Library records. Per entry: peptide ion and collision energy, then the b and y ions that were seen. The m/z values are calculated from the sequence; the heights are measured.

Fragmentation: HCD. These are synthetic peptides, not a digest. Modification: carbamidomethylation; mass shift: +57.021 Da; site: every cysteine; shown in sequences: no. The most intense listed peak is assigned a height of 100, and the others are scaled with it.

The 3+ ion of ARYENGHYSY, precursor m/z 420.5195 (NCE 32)
BEGIN PEAKS
m=182.081;h=79 <y1>
m=228.146;h=34 <b2>
m=269.113;h=9 <y2>
m=391.209;h=19 <b3>
m=414.691;h=95 <b7^2+>
m=496.223;h=16 <b8^2+>
m=520.251;h=29 <b4>
m=539.739;h=26 <b9^2+>
m=634.294;h=14 <b5>
m=691.316;h=100 <b6>
m=828.375;h=50 <b7>
END PEAKS

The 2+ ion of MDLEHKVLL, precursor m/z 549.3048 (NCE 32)
BEGIN PEAKS
m=132.102;h=31 <y1>
m=245.186;h=55 <y2>
m=247.075;h=100 <b2>
m=305.208;h=11 <y5^2+>
m=360.159;h=22 <b3>
m=369.729;h=7 <y6^2+>
m=377.681;h=7 <b6^2+>
m=426.271;h=37 <y7^2+>
m=427.215;h=21 <b7^2+>
m=472.349;h=28 <y4>
m=489.201;h=7 <b4>
m=609.408;h=46 <y5>
m=626.260;h=20 <b5>
m=738.451;h=24 <y6>
m=754.355;h=49 <b6>
m=851.535;h=20 <y7>
m=853.424;h=73 <b7>
m=966.562;h=34 <y8>
END PEAKS

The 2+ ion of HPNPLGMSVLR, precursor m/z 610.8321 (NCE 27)
BEGIN PEAKS
m=175.119;h=9 <y1>
m=235.119;h=87 <b2>
m=288.203;h=1 <y2>
m=349.162;h=9 <b3>
m=436.755;h=18 <y8^2+>
m=474.303;h=3 <y4>
m=493.776;h=9 <y9^2+>
m=542.303;h=84 <y10^2+>
m=605.344;h=2 <y5>
m=662.365;h=16 <y6>
m=747.361;h=1 <b7>
m=775.449;h=3 <y7>
m=834.393;h=1 <b8>
m=872.502;h=100 <y8>
m=933.461;h=2 <b9>
m=986.545;h=77 <y9>
m=1046.545;h=2 <b10>
m=1083.598;h=36 <y10>
END PEAKS

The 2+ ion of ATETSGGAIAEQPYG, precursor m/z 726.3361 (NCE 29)
BEGIN PEAKS
m=173.092;h=7 <b2>
m=239.103;h=18 <y2>
m=336.155;h=100 <y3>
m=403.182;h=3 <b4>
m=464.214;h=6 <y4>
m=604.257;h=2 <b7>
m=675.294;h=14 <b8>
m=788.378;h=12 <b9>
m=859.416;h=8 <b10>
m=988.458;h=5 <b11>
m=1116.517;h=8 <b12>
END PEAKS

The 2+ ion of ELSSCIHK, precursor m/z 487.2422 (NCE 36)
BEGIN PEAKS
m=147.113;h=50 <y1>
m=243.134;h=6 <b2>
m=284.172;h=74 <y2>
m=322.663;h=13 <y5^2+>
m=366.179;h=25 <y6^2+>
m=397.256;h=18 <y3>
m=557.286;h=37 <y4>
m=644.318;h=35 <y5>
m=731.350;h=100 <y6>
m=844.435;h=11 <y7>
END PEAKS

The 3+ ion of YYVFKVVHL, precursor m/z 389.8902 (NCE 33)
BEGIN PEAKS
m=132.102;h=100 <y1>
m=269.161;h=75 <y2>
m=327.134;h=15 <b2>
m=368.229;h=27 <y3>
m=371.734;h=10 <y6^2+>
m=467.298;h=24 <y4>
m=595.393;h=24 <y5>
m=742.461;h=18 <y6>
END PEAKS

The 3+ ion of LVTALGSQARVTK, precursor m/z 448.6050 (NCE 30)
BEGIN PEAKS
m=147.113;h=33 <y1>
m=213.160;h=34 <b2>
m=314.207;h=8 <b3>
m=395.233;h=5 <y7^2+>
m=423.743;h=32 <y8^2+>
m=480.285;h=60 <y9^2+>
m=515.804;h=32 <y10^2+>
m=566.328;h=100 <y11^2+>
m=574.367;h=8 <y5>
m=615.862;h=14 <y12^2+>
m=789.458;h=10 <y7>
m=846.479;h=51 <y8>
m=959.563;h=19 <y9>
END PEAKS

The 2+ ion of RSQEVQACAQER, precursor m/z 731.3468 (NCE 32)
BEGIN PEAKS
m=175.119;h=100 <y1>
m=244.140;h=6 <b2>
m=364.688;h=8 <b6^2+>
m=501.242;h=32 <b4>
m=600.310;h=23 <b5>
m=663.288;h=8 <y5>
m=728.369;h=28 <b6>
m=734.325;h=14 <y6>
m=799.406;h=25 <b7>
m=862.384;h=22 <y7>
m=959.436;h=24 <b8>
m=961.452;h=49 <y8>
m=1030.474;h=32 <b9>
m=1090.495;h=13 <y9>
m=1158.532;h=22 <b10>
m=1218.553;h=14 <y10>
m=1287.575;h=61 <b11>
m=1305.585;h=52 <y11>
END PEAKS